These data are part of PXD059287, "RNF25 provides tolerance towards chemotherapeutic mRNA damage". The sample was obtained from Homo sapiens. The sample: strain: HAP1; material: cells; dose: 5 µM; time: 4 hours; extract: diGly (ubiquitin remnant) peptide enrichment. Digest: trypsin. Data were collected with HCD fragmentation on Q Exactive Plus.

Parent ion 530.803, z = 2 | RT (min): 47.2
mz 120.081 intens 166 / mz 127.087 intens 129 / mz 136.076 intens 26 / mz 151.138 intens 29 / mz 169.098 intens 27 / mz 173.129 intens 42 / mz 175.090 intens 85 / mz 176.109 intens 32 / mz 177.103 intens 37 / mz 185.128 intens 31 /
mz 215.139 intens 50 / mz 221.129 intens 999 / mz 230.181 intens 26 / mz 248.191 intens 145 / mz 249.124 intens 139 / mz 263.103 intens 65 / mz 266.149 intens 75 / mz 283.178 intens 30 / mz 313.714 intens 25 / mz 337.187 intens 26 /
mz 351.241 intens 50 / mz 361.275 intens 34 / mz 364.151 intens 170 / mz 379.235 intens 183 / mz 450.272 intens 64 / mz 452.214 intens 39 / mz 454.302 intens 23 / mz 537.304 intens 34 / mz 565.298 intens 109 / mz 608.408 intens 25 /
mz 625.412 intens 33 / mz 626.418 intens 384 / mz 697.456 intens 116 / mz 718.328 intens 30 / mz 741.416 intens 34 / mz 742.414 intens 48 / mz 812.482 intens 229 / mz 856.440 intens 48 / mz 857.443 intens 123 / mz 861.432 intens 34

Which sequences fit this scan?
  TFDAPPALPK(+4.03) [99%]

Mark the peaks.
221.129 a2 | 626.418 y6 | 812.482 y8 | 379.235 PPAL internal | 364.151 b3 | 120.081 imm(F) | 248.191 y2 | 249.124 b2 | 697.456 y7 | 266.149 APP internal | 263.103 FD internal | 361.275 y3 | 185.128 AL internal | 151.138 y1 | 169.098 AP internal | 337.187 APPA internal | 230.181 y2-H2O | 313.714 y6^2

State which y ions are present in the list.
y1, y2, y3, y6, y7 and y8.

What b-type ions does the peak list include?
b2 and b3.

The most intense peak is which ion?
The ion a2 gives the peak at m/z 221.129; it corresponds to the first 2 residues (TF), charge 1+, minus CO.